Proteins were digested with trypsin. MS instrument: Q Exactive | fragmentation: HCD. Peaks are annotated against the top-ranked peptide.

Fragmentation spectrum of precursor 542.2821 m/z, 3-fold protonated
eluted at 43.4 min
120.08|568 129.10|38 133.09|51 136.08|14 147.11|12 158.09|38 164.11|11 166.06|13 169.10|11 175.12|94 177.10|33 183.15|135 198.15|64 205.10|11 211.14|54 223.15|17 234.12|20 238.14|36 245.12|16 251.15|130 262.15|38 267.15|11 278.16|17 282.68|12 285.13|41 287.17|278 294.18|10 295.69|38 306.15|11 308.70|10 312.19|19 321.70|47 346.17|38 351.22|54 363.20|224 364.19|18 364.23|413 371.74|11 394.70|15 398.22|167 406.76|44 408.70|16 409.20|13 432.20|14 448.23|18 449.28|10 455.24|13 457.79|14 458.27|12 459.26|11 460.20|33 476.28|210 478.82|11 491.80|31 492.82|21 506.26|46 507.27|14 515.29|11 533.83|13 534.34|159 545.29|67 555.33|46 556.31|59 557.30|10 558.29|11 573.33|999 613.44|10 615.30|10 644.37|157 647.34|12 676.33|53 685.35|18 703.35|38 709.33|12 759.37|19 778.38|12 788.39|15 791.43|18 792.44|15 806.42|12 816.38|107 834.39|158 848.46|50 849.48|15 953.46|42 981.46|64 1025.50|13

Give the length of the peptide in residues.
It has 14 residues.

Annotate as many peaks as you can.
* 120.08 = immonium F
* 158.09 = y1-NH3
* 169.10 = internal AP
* 175.12 = y1
* 177.10 = internal GF-CO
* 183.15 = internal PL-CO
* 205.10 = internal GF
* 211.14 = internal PL
* 223.15 = a2
* 245.12 = y2-NH3
* 251.15 = b2
* 262.15 = y2
* 278.16 = y5-H2O++
* 285.13 = internal HF
* 287.17 = y5++
* 306.15 = internal TGF
* 312.19 = internal PLT
* 346.17 = y3-NH3
* 363.20 = y3
* 398.22 = b3
* 408.70 = b7-H2O++
* 432.20 = internal HFF
* 458.27 = y4-H2O
* 459.26 = y4-NH3
* 476.28 = y4
* 545.29 = b4
* 555.33 = y5-H2O
* 556.31 = y5-NH3
* 573.33 = y5
* 644.37 = y6
* 676.33 = b5
* 759.37 = b6-H2O
* 791.43 = y7
* 816.38 = b7-H2O
* 834.39 = b7
* 848.46 = y8
* 953.46 = a8
* 981.46 = b8

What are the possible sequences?
LHFFMTGFAPLTSR
Match probability: 99%

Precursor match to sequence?
A theoretical m/z of 542.2817 puts the error at +0.8 ppm.

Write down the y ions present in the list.
y1, y2, y3, y4, y5, y6, y7 and y8.

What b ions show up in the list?
b2, b3, b4, b5, b7 and b8.

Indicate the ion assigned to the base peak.
The signal at m/z 573.33 is annotated y5: the last 5 residues (PLTSR), charge 1+.